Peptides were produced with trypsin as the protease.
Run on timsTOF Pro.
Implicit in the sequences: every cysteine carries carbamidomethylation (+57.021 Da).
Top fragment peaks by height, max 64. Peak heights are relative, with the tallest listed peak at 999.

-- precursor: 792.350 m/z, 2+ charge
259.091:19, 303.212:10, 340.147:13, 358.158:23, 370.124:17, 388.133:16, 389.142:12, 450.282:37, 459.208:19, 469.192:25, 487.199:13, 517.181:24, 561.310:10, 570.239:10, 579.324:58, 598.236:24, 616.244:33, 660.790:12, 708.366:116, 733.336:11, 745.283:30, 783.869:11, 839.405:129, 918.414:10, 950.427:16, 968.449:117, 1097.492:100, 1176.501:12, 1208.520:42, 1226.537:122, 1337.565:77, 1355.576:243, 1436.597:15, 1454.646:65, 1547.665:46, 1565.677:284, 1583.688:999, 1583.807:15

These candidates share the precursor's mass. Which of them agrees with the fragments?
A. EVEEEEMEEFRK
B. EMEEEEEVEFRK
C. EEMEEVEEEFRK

A, EVEEEEMEEFRK.

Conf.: confident
Peak annotations:
259.091 → EE internal
303.212 → y2
340.147 → b3-H2O
358.158 → b3
370.124 → EEE-H2O internal
388.133 → EEE internal
450.282 → y3
459.208 → a4
469.192 → b4-H2O
487.199 → b4
561.310 → y4-H2O
579.324 → y4
598.236 → b5-H2O
616.244 → b5
708.366 → y5
745.283 → b6
839.405 → y6
968.449 → y7
1097.492 → y8
1208.520 → y9-H2O
1226.537 → y9
1337.565 → y10-H2O
1355.576 → y10
1454.646 → y11
1583.688 → p